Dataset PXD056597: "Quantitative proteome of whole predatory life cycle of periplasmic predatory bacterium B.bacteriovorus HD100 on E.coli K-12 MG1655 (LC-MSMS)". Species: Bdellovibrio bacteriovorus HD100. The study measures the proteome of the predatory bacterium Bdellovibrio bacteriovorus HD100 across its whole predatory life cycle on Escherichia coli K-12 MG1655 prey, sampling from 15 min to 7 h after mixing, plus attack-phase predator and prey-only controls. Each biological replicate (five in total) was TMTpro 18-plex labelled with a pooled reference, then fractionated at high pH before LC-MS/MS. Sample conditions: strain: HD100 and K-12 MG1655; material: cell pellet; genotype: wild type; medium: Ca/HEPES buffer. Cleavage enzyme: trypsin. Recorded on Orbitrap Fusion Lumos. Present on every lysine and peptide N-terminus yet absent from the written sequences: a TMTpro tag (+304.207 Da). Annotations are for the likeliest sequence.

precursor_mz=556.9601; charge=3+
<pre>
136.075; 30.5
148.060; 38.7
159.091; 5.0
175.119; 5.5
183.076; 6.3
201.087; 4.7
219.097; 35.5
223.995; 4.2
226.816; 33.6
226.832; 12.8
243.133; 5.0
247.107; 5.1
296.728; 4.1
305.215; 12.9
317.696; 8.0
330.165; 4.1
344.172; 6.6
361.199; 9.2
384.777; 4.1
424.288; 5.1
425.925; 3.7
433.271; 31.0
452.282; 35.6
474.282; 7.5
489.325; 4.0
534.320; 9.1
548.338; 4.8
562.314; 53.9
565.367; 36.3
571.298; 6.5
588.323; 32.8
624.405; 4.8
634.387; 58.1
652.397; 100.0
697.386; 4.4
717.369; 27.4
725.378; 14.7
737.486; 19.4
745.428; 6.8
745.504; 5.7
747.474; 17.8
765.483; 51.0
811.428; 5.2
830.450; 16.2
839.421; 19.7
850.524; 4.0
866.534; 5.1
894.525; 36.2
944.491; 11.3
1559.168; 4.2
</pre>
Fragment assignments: 175.119 = y1 +R, 361.199 = y2 +W, 474.282 = y3 +L, 588.323 = y4 +N, 717.369 = y5 +E, 830.450 = y6 +L, 944.491 = y7 +N, 433.271 = b1 +Q, 562.314 = b2 +E, 725.378 = b3 +Y, 839.421 = b4 +N, 344.172 = y2-NH3, 571.298 = y4-NH3, 534.320 = a2, 697.386 = a3, 811.428 = a4, 136.075 = Y immonium, 159.091 = W immonium, 305.215 = whole tag
Proposed peptide: QEYNLENLWR
Probability: 99%
PTMs: only the fixed ones | Elemental formula: C69[13C]7H114N18[15N]2O22 | Calculated mass: 1667.8592 Da | Mass error: -0.4 ppm | Cleavages seen: 9 of 9 | Source protein: Multifunctional fusion protein (rsfS, Q6MGS6) | Protein positions: 316-325 | Species: Bdellovibrio bacteriovorus | Observed mass: 1667.858 Da | Order not fixed by the main ion series: none